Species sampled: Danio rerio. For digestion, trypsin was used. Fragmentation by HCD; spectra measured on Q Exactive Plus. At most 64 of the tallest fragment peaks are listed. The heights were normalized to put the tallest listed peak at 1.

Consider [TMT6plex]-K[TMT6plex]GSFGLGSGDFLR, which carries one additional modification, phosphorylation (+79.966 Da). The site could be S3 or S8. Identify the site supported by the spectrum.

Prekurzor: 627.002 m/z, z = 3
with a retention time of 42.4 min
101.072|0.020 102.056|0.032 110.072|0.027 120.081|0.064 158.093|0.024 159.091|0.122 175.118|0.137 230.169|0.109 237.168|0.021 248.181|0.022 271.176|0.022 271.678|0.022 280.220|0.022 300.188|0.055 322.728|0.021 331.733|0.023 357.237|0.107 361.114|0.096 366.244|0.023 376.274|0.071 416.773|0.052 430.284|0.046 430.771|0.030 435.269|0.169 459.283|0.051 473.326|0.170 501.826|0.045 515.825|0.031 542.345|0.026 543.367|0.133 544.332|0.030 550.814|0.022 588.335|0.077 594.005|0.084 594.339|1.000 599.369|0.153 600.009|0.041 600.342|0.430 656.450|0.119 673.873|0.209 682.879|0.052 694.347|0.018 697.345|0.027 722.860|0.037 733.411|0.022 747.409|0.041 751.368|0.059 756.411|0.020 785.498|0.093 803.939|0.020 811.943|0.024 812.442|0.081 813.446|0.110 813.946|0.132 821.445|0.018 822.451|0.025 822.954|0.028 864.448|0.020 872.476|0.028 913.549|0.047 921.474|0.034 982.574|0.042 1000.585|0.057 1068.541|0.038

The site is S3: [TMT6plex]-K[TMT6plex]GS[Phospho]FGLGSGDFLR. The evidence from y7 at 751.368, y9 at 921.474 and y10 at 1068.541 fits S3 and not S8.

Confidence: 99%
Peak annotations:
- immonium F, 120.081
- y1-NH3, 158.093
- y1, 175.118
- whole tag, 230.169
- y2-NH3, 271.176
- b2++, 322.728
- b3-H3PO4++, 357.237
- b4-H3PO4++, 430.771
- y3, 435.269
- b5-H3PO4++, 459.283
- b6-H3PO4++, 515.825
- b7-H3PO4++, 544.332
- precursor-H3PO4+++, 594.339
- b10-H3PO4++, 673.873
- y6, 694.347
- b10++, 722.860
- b11-H3PO4++, 747.409
- y7, 751.368
- y8, 864.448
- y9, 921.474
- y10, 1068.541